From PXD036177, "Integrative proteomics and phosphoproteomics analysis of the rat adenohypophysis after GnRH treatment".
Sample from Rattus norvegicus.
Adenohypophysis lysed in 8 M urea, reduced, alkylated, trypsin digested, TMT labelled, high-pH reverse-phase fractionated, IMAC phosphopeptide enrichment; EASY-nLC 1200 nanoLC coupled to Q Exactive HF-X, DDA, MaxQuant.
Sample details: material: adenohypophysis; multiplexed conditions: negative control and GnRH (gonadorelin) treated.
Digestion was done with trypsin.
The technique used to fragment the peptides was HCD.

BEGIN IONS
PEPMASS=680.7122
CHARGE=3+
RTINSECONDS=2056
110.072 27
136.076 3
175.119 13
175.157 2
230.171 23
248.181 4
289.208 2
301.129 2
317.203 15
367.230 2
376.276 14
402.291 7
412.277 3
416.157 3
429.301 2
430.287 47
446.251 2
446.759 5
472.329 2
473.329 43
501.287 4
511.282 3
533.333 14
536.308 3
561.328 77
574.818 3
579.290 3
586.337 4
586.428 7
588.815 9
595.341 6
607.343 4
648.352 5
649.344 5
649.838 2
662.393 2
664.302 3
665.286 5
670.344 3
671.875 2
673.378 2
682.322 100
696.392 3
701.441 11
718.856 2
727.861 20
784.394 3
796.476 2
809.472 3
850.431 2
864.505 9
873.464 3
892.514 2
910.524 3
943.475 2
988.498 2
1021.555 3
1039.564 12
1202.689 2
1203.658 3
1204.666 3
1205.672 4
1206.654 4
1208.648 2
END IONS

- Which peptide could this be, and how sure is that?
  [TMT6plex]-HLDTLTEHYDIPK[TMT6plex]
Confidence in the match: 99%
Close rivals: none

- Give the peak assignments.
  y1+	376.276
y2+	473.329
y4+	701.441
y5+	864.505
y6++	501.287
b1+	367.230
b3+	595.341
b4+	696.392
b5+	809.472
b6+	910.524
b7+	1039.564
b8++	588.815
b9++	670.344
b10++	727.861
b6-H2O+	892.514
b6-H2O++	446.759
b7-H2O+	1021.555
b7-H2O++	511.282
b10-H2O++	718.856
internal HYD	416.157
H immonium	110.072
Y immonium	136.076
cleaved tag	230.171

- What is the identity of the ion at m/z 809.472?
  At m/z 809.472: b5+, corresponding to the first 5 residues (HLDTL), charge 1+.

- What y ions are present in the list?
  y1, y2, y4, y5 and y6.

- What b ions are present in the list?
  b1, b3, b4, b5, b6, b7, b8, b9 and b10.

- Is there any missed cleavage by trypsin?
  Count: 0.